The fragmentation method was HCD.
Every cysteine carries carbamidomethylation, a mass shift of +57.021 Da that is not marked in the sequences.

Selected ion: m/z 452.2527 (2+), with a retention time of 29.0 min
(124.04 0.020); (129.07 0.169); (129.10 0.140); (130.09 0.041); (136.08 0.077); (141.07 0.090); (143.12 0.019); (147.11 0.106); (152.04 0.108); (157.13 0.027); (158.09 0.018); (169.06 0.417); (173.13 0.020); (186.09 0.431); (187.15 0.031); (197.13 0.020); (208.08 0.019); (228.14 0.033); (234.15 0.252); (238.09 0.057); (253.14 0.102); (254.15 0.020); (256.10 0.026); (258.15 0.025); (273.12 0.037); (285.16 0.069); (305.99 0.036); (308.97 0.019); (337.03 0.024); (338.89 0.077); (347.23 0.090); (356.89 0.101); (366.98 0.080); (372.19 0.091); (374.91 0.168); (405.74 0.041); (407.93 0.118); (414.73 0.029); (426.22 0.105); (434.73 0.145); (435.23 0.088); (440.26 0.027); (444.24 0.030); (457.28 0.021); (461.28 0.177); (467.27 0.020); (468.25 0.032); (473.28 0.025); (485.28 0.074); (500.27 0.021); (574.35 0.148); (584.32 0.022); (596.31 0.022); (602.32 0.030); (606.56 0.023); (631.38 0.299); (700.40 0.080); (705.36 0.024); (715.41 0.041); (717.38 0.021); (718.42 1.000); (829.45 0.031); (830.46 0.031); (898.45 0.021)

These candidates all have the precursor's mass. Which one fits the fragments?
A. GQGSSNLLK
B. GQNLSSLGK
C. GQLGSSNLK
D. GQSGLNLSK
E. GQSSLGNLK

GQSGLNLSK, listed as D.

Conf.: 0.99
Fragment assignments: 129.10: y1-H2O | 130.09: y1-NH3 | 147.11: y1 | 158.09: a2 | 169.06: b2-NH3 | 186.09: b2 | 228.14: internal-LN | 234.15: y2 | 256.10: b3-NH3 | 258.15: internal-SGL | 273.12: b3 | 285.16: internal-GLN | 347.23: y3 | 372.19: internal-SGLN | 414.73: y8-H2O++ | 461.28: y4 | 631.38: y6 | 700.40: y7-H2O | 718.42: y7 | 829.45: y8-NH3 | 830.46: y8-NH3 M+1